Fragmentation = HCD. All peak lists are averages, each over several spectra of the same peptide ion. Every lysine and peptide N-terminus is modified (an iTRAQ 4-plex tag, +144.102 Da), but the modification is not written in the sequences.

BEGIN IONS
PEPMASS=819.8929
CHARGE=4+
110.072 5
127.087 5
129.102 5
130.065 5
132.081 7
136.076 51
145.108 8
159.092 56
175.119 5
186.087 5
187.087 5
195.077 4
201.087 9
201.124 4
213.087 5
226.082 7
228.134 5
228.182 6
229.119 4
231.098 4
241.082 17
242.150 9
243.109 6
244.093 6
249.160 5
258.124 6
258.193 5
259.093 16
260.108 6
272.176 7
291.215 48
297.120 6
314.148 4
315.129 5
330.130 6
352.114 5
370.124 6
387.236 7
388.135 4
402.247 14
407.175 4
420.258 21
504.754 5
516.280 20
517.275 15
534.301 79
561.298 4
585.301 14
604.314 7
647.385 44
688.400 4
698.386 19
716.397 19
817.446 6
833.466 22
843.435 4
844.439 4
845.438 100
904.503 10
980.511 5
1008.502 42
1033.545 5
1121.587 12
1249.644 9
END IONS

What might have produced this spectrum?
LEESLEYLQFM(+15.99)QNAEEEEAWINEK
Assignment confidence: very high, 99%

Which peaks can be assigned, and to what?
imm Y 136.08
tag ion 145.11
imm W 159.09
NA internal 186.09
AE internal 201.09
SL internal 201.12
NE-H2O internal 226.08
IN internal 228.13
EE-CO internal 231.10
EE-H2O internal 241.08
LQ internal 242.15
QN internal 243.11
NE internal 244.09
AW internal 258.12
b1 258.19
EE internal 259.09
y1 291.22
NAE-H2O internal 297.12
QNA internal 314.15
NAE internal 315.13
AEE internal 330.13
EEE-H2O internal 370.12
b2 387.24
EEE internal 388.14
y2-H2O 402.25
y2 420.26
b3 516.28
y7^2 517.28
y3 534.30
b4-H2O 585.30
y4 647.39
a5 688.40
b5-H2O 698.39
b5 716.40
a6 817.45
y5 833.47
b6 845.44
y6 904.50
a7 980.51
b7 1008.50
y7 1033.55
b8 1121.59
b9 1249.64

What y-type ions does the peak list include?
y1, y2, y3, y4, y5, y6 and y7.